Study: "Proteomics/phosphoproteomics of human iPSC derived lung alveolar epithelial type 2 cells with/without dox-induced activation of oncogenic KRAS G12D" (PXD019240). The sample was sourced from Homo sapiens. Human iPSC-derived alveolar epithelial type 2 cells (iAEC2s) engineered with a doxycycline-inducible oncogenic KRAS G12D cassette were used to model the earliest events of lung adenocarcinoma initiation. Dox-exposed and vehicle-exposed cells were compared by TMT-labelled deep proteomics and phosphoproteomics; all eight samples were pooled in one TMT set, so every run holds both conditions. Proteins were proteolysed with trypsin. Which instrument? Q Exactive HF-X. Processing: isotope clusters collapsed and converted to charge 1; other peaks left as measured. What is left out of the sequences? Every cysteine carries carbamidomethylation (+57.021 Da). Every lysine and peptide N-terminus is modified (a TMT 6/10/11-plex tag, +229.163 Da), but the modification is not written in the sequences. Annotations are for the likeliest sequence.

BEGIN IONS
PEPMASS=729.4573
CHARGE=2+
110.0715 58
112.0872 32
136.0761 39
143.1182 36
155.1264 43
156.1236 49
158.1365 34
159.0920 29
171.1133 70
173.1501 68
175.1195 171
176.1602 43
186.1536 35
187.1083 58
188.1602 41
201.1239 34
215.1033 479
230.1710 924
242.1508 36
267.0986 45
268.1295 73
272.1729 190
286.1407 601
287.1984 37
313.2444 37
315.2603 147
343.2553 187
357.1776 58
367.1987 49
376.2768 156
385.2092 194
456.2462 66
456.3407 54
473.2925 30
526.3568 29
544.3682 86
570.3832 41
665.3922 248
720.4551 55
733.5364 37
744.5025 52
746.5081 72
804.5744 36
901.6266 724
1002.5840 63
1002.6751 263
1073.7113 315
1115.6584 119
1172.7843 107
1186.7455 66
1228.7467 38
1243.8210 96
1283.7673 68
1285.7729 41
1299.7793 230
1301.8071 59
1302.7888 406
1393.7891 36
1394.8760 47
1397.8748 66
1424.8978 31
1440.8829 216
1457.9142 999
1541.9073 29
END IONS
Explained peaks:
  175.1195 y(1) +R
  272.1729 y(2) +P
  1002.5840 y(6)
  1115.6584 y(7) +I
  343.2553 b(1) +I
  456.3407 b(2) +I
  570.3832 b(3) +N
  1186.7455 b(6) +QMK
  315.2603 a(1)
  720.4551 p-H2O(2+)
  1457.9142 p
  112.0872 imm R-NH3
  230.1710 intact tag
Top candidate: IINQMKPR, probability 90%
Formula: C59[13C]8H118N16[15N]2O15S | Calculated mass: 1456.8954 Da | Error: +3.2 ppm | Intensity explained: 34% | Bond coverage: 5 of 7 | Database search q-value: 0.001 | Source protein: Cleavage and polyadenylation specificity factor subunit 2 (CPSF2, Q9P2I0) | Species: Homo sapiens | Measured neutral mass: 1456.900 Da | Residues the ladder does not order: Q4-K6